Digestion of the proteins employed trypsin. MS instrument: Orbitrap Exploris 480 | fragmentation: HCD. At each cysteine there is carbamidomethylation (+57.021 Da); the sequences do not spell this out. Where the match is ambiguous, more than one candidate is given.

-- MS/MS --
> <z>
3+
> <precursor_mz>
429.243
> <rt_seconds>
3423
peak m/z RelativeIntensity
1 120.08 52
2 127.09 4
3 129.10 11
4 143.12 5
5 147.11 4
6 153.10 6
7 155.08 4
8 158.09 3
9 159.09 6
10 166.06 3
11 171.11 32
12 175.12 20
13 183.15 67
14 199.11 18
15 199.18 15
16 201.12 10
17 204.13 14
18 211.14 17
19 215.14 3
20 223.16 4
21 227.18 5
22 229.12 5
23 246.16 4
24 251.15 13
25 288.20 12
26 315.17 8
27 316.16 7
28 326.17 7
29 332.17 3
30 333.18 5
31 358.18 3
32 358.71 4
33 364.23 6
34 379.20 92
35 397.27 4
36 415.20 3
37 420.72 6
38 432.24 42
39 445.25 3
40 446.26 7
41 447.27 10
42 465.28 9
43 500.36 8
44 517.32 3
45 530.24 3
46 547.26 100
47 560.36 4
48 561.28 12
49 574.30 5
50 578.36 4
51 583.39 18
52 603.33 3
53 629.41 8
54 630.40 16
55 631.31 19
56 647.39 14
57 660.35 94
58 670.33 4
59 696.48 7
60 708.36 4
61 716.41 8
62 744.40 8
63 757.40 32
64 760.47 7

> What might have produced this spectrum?
IHITLFDLEGK (99%)

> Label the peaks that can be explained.
- immonium F, 120.08
- y2, 204.13
- b2, 251.15
- y5, 561.28
- y1-18, 129.10
- b4-18, 447.27
- b4, 465.28
- y3-18, 315.17
- y4, 446.26
- b3, 364.23
- y3, 333.18
- b5-18, 560.36
- b5, 578.36
- y1, 147.11
- y6, 708.36
- a2, 223.16

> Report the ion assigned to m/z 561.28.
m/z 561.28 is assigned as y5, that is, the last 5 residues (DLEGK), charge 1+.

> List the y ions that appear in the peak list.
y1, y2, y3, y4, y5 and y6.

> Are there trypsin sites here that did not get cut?
Count: 0.

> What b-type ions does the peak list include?
b2, b3, b4 and b5.